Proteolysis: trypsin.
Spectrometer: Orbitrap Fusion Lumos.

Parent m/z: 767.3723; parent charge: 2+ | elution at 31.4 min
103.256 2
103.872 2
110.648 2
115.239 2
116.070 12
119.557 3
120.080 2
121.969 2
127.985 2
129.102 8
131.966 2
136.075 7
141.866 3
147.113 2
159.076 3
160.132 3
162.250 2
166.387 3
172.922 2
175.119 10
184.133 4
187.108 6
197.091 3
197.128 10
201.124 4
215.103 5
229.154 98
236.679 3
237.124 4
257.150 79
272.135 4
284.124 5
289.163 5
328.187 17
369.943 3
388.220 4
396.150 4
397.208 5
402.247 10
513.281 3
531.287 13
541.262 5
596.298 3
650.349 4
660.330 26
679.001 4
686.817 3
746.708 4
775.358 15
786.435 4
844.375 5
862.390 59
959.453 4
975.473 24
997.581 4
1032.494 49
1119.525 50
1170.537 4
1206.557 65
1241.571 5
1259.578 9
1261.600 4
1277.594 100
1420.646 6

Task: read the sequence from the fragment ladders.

Precursor: m/z 767.3723; charge: 2+; neutral mass: 1532.730 Da.

The y series goes from the C-terminus, and its starting value is water plus a proton (19.018):
y1 175.119: +156.101 = R
y2 289.163: +114.044 = N
y3 402.247: +113.084 = L/I
y4 531.287: +129.040 = E
y5 660.330: +129.043 = E
y6 775.358: +115.028 = D
y7 862.390: +87.032 = S
y8 975.473: +113.083 = L/I
y9 1032.494: +57.021 = G
y10 1119.525: +87.031 = S
y11 1206.557: +87.032 = S
y12 1277.594: +71.037 = A
y13 1420.646: +143.052 = E(+14.02)
From the end of the y ladder to the whole peptide (MH+): 113.09 = L/I

Beginning at a proton (1.007), read the b ions from the N-terminus:
b2 257.150: +256.143 = possibly K + Q (order not shown)
b3 328.187: +71.037 = A

The peptide in the match is IE[Methyl]ASSGLSDEEINR, at 1532.732 Da by calculation. Caveat: nothing in these steps tells L from I.

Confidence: strong, 90%
Fragment annotation:
1277.594 → y(12)
229.154 → a(2)
257.150 → b(2)
1206.557 → y(11)
862.390 → y(7)
1119.525 → y(10)
1032.494 → y(9)
660.330 → y(5)
975.473 → y(8)
328.187 → b(3)
775.358 → y(6)
531.287 → y(4)
402.247 → y(3)
175.119 → y(1)
1259.578 → y(12)-H2O
1420.646 → y(13)
187.108 → internal E[Methyl]A-CO
289.163 → y(2)
844.375 → y(7)-H2O
215.103 → internal E[Methyl]A
397.208 → b(4)-H2O
541.262 → b(6)-H2O
272.135 → y(2)-NH3
201.124 → internal LS
159.076 → internal AS
197.091 → internal E[Methyl]A-H2O
513.281 → y(4)-H2O